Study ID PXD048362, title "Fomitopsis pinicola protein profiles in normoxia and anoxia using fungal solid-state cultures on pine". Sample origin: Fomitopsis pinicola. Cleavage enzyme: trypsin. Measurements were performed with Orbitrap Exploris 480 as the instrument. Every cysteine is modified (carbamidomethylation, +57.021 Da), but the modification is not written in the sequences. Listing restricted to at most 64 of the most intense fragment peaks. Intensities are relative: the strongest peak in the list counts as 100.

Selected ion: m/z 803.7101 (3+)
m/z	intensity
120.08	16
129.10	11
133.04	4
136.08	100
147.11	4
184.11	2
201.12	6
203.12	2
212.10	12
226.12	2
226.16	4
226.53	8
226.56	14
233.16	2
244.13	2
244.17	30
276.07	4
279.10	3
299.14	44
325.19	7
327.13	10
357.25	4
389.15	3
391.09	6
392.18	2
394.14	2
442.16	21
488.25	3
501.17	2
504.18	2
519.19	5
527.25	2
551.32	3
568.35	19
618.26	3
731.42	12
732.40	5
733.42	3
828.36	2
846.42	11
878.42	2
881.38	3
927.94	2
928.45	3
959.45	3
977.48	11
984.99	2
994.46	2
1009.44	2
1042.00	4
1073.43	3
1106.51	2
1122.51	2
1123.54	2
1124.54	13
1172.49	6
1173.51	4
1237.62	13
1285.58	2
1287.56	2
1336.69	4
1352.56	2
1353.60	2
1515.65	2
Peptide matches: {"YYDICDDKVLFMDYPNLPK": "99%"}
PTMs: only the fixed ones
Bond coverage: 13 of 18
Precursor neutral mass: 2408.108 Da
Ion assignments:
147.11 y1
244.17 y2
357.25 y3
568.35 y5
731.42 y6
977.48 y8
1124.54 y9
1237.62 y10
1336.69 y11
927.94 y15++
1042.00 y17++
1123.54 y18++
327.13 b2
442.16 b3
1073.43 b8
1172.49 b9
1285.58 b10
129.10 y1-H2O
226.16 y2-H2O
551.32 y5-NH3
299.14 a2
184.11 PN-CO internal
212.10 PN internal
276.07 CD internal
279.10 YD internal
325.19 PNL internal
389.15 DIC internal
391.09 CDD internal
392.18 YDI internal
394.14 FMD internal
488.25 YPNL internal
519.19 CDDK internal
120.08 imm(F)
133.04 imm(C(cam))
136.08 imm(Y)
928.45 y15++ iso1